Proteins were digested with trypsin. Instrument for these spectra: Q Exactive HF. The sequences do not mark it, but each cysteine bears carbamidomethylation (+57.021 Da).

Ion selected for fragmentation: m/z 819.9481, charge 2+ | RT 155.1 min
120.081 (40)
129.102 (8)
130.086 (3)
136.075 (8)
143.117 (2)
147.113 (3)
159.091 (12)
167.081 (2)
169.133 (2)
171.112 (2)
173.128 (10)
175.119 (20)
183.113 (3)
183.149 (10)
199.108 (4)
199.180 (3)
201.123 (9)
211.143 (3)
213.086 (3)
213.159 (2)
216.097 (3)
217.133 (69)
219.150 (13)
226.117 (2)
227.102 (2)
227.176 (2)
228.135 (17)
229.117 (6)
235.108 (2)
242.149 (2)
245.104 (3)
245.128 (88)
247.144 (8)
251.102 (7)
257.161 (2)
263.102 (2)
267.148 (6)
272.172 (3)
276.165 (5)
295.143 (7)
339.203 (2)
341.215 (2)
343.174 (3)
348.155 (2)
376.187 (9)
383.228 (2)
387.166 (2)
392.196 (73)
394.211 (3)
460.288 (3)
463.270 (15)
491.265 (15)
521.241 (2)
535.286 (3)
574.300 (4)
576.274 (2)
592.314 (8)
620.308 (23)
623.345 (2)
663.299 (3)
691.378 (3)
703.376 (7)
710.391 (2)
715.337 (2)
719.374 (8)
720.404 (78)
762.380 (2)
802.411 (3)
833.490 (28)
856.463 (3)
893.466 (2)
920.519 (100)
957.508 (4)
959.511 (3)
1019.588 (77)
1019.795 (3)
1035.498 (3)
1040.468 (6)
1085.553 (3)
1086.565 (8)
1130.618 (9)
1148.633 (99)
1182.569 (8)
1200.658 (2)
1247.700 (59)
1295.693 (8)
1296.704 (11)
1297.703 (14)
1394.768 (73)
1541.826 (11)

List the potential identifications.
PFFVEVSLPYSVVR (99%)

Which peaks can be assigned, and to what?
y(1) = 175.119 | y(4) = 460.288 | y(5) = 623.345 | y(6) = 720.404 | y(7) = 833.490 | y(8) = 920.519 | y(9) = 1019.588 | y(10) = 1148.633 | y(11) = 1247.700 | y(12) = 1394.768 | y(13) = 1541.826 | b(2) = 245.128 | b(3) = 392.196 | b(4) = 491.265 | b(5) = 620.308 | b(6) = 719.374 | y(2)-NH3 = 257.161 | y(6)-NH3 = 703.376 | y(10)-H2O = 1130.618 | a(2) = 217.133 | a(4) = 463.270 | a(5) = 592.314 | a(6) = 691.378 | int SL-CO = 173.128 | int SL-H2O = 183.113 | int LP-CO = 183.149 | int SL = 201.123 | int LP = 211.143 | int FV-CO = 219.150 | int VE = 229.117 | int FV = 247.144 | int YS = 251.102 | int FF-CO = 267.148 | int FF = 295.143 | int PYS = 348.155 | int FVE = 376.187 | int FFV = 394.211 | F immonium = 120.081 | Y immonium = 136.075

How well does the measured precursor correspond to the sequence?
Calculation gives m/z 819.9481, hence an error of -0.1 ppm.

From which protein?
Murinoglobulin-1 (Mug1, P28665), residues 793 to 806; the same sequence is also encoded elsewhere (other genes: 2).

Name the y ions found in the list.
y1, y4, y5, y6, y7, y8, y9, y10, y11, y12 and y13.

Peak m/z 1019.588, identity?
m/z 1019.588 represents y(9), namely the last 9 residues (VSLPYSVVR), charge 1+.